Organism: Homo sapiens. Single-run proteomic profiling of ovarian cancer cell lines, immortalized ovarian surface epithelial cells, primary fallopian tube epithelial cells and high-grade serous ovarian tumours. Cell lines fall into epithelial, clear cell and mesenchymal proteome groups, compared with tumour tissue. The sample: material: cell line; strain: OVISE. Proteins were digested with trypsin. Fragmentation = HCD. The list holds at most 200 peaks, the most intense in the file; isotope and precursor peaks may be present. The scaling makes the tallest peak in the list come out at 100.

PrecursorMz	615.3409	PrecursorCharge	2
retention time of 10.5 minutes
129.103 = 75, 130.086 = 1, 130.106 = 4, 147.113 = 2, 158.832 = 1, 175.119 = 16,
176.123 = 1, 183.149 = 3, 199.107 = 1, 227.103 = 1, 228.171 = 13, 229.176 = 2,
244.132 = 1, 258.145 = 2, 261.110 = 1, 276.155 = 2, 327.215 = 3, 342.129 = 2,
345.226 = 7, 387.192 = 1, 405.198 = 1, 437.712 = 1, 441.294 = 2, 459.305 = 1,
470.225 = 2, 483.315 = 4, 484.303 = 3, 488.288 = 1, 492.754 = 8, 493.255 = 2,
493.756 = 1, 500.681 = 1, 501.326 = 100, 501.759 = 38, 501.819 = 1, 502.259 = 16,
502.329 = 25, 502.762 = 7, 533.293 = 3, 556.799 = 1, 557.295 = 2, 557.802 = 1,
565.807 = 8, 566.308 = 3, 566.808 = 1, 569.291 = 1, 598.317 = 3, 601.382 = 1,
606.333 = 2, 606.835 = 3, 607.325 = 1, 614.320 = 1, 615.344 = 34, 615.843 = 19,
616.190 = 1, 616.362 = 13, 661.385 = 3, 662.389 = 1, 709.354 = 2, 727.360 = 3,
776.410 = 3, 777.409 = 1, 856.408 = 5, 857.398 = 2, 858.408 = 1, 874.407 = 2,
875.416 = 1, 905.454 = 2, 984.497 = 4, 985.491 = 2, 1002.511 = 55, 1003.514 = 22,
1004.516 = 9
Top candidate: VKPEDKKEEK
Reliability: near certain, 99%
Chemical formula: C53H92N14O19
Mass error: +0.8 ppm
Bonds covered: 9 of 9
Organism: Homo sapiens
Measured neutral mass: 1228.667 Da
Fragment annotation:
- 129.103: y1-H2O
- 1002.511: y8
- 501.759: y8^2
- 615.344: p^2
- 1003.514: y8 iso1
- 615.843: p^2 iso1
- 502.259: y8^2 iso1
- 228.171: b2
- 1004.516: y8 iso2
- 565.807: y9^2
- 492.754: y8-H2O^2
- 502.762: y8^2 iso2
- 130.106: y1-H2O iso1
- 984.497: y8-H2O
- 566.308: y9^2 iso1
- 776.410: y6
- 727.360: int PEDKKE
- 606.835: p-H2O^2 iso1
- 533.293: y4
- 598.317: int PEDKK
- 661.385: y5
- 276.155: y2
- 147.113: y1
- 606.333: p-H2O^2
- 470.225: int KPED
- 493.255: y8-H2O^2 iso1
- 258.145: y2-H2O
- 557.295: y9-NH3^2
- 905.454: y7
- 342.129: int PED
- 229.176: b2 iso1
- 566.808: y9^2 iso2
- 493.756: y8-H2O^2 iso2
- 569.291: b5
- 130.086: y1-NH3
- 662.389: y5 iso1
- 556.799: y9-H2O^2
- 405.198: y3
- 777.409: y6 iso1
- 387.192: y3-H2O
- 557.802: y9-NH3^2 iso1